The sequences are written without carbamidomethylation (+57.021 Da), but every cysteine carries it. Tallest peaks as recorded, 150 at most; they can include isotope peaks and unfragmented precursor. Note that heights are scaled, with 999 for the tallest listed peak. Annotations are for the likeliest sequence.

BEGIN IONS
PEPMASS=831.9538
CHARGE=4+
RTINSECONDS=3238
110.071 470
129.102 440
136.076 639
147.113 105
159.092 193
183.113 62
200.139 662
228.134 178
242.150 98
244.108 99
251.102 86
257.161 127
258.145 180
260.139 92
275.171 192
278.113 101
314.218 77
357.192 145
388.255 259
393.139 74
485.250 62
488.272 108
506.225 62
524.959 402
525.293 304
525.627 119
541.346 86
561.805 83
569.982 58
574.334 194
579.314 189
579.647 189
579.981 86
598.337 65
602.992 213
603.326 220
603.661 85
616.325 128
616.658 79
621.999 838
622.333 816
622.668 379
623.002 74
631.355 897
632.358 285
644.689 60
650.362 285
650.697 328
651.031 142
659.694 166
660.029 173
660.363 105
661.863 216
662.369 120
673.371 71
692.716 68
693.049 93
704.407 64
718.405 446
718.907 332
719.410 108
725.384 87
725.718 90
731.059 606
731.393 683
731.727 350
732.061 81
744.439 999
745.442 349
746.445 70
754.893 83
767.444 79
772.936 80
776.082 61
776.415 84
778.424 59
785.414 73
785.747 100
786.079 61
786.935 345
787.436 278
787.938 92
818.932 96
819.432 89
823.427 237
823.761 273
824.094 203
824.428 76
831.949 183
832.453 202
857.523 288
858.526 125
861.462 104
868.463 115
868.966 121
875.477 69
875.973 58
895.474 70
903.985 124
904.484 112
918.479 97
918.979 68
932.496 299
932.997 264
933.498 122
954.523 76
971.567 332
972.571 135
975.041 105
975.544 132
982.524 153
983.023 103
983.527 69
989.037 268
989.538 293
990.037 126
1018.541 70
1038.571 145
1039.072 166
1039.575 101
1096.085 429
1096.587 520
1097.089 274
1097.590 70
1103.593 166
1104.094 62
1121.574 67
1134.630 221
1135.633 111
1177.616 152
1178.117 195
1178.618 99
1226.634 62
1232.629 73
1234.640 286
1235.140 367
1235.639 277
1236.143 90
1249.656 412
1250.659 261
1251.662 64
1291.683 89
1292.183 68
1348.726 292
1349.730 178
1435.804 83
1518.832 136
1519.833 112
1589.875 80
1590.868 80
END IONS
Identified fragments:
m/z 744.44: y6
m/z 631.36: y5
m/z 622.00: b17^3
m/z 622.33: b17^3 M+1
m/z 731.39: b20^3 M+1
m/z 200.14: a2
m/z 136.08: immonium Y
m/z 731.06: b20^3
m/z 1096.59: b20^2 M+1
m/z 110.07: immonium H
m/z 718.41: b13^2
m/z 129.10: y1-H2O
m/z 1096.09: b20^2
m/z 1249.66: y10
m/z 524.96: b14^3
m/z 622.67: b17^3 M+2
m/z 1235.14: b22^2 M+1
m/z 731.73: b20^3 M+2
m/z 745.44: y6 M+1
m/z 786.94: b14^2
m/z 718.91: b13^2 M+1
m/z 971.57: y8
m/z 525.29: b14^3 M+1
m/z 932.50: b17^2
m/z 989.54: b18^2 M+1
m/z 1348.73: y11
m/z 857.52: y7
m/z 1234.64: b22^2
m/z 632.36: y5 M+1
m/z 787.44: b14^2 M+1
m/z 1235.64: b22^2 M+2
m/z 1097.09: b20^2 M+2
m/z 823.76: b22^3 M+1
m/z 989.04: b18^2
m/z 933.00: b17^2 M+1
m/z 1250.66: y10 M+1
m/z 388.26: y3
m/z 823.43: b22^3
m/z 1134.63: y9
m/z 603.33: b16^3 M+1
m/z 661.86: b12^2
m/z 602.99: b16^3
m/z 824.09: b22^3 M+2
m/z 1178.12: b21^2 M+1
m/z 574.33: y4
m/z 159.09: immonium W
m/z 275.17: y2
m/z 579.31: b15^3
m/z 579.65: b15^3 M+1
m/z 831.95: p^4
m/z 258.15: y2-NH3
m/z 228.13: b2
m/z 1349.73: y11 M+1
m/z 660.03: b18^3 M+1
m/z 659.69: b18^3
m/z 1039.07: b19^2 M+1
m/z 1177.62: b21^2
m/z 357.19: IGW internal
m/z 1038.57: b19^2
m/z 1518.83: y13
m/z 972.57: y8 M+1
m/z 616.33: y10-H2O^2
m/z 257.16: y2-H2O
m/z 990.04: b18^2 M+2
m/z 858.53: y7 M+1
m/z 903.99: b16^2
m/z 933.50: b17^2 M+2
m/z 868.97: b15^2 M+1
m/z 662.37: b12^2 M+1
m/z 525.63: b14^3 M+2
m/z 868.46: b15^2
m/z 1519.83: y13 M+1
m/z 904.48: b16^2 M+1
m/z 1135.63: y9 M+1
m/z 488.27: b9^2
m/z 719.41: b13^2 M+2
m/z 660.36: b18^3 M+2
m/z 147.11: y1
m/z 1039.58: b19^2 M+2
m/z 278.11: YN internal
m/z 785.75: b21^3 M+1
m/z 244.11: GW internal
m/z 1178.62: b21^2 M+2
m/z 242.15: LQ internal
m/z 693.05: b19^3 M+1
m/z 787.94: b14^2 M+2
m/z 1236.14: b22^2 M+3
m/z 541.35: b5
m/z 579.98: b15^3 M+2
m/z 603.66: b16^3 M+2
m/z 561.81: b10^2
m/z 1435.80: b13
m/z 732.06: b20^3 M+3
m/z 1590.87: y14 M+1
m/z 1589.88: y14
m/z 767.44: b7
m/z 314.22: KGK internal
m/z 824.43: b22^3 M+3
m/z 623.00: b17^3 M+3
m/z 393.14: DYN internal
m/z 785.41: b21^3
m/z 1232.63: y10-NH3
m/z 895.47: b16-NH3^2
m/z 1097.59: b20^2 M+3
m/z 746.45: y6 M+2
m/z 692.72: b19^3
m/z 1251.66: y10 M+2
m/z 506.23: DYNI internal
m/z 485.25: HFSL internal
m/z 786.08: b21^3 M+2
m/z 778.42: b14-NH3^2
Possible peptides:
1. NIKGKPEAHFSLIHYAGIVDYNIIGWLQK, confident
Elemental formula: C157H238N40O40; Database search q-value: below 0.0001; Source protein: Myosin-7 (MYH7, P12883); Location: 568-596; Organism: Homo sapiens

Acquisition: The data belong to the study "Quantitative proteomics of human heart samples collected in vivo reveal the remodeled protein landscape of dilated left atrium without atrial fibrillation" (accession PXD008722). The material is from Homo sapiens. Sample details: material: right atrium biopsy; clinical group: mitral valve regurgitation; fraction: 6. The sample was digested using trypsin. Run on Q Exactive, fragmented with HCD.